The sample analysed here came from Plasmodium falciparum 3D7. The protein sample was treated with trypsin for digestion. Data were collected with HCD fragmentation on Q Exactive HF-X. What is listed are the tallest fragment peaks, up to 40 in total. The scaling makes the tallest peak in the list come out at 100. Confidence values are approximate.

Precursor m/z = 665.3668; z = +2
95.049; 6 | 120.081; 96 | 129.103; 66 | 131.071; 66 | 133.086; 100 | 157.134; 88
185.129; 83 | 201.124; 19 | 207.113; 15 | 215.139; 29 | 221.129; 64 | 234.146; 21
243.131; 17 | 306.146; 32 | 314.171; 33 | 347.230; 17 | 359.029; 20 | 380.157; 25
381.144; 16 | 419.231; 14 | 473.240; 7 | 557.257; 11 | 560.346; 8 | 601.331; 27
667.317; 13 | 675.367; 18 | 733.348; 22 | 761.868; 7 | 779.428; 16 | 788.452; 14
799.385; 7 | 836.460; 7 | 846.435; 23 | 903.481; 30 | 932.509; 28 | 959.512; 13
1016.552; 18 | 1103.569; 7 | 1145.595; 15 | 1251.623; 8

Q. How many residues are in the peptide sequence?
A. 12 residues long.

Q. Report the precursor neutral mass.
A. The value is 1328.719 Da, the product of (m/z − 1.00728) and 2.

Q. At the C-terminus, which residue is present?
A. Lysine, K.

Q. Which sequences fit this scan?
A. ALEIDIDNVISK
ID confidence: 99%

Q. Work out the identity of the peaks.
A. a2 (157.134), b2 (185.129), y1-18 (129.103), b3 (314.171), y8 (903.481), y2 (234.146), y9 (1016.552), y6 (675.367), y3 (347.230), y10 (1145.595), y7 (788.452), y5 (560.346)

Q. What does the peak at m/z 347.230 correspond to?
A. The peak at m/z 347.230 belongs to y3, i.e. the last 3 residues (ISK), charge 1+.

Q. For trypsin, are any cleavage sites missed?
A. None were missed.

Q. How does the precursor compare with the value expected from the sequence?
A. The error is +0.2 ppm relative to the theoretical m/z of 665.3666.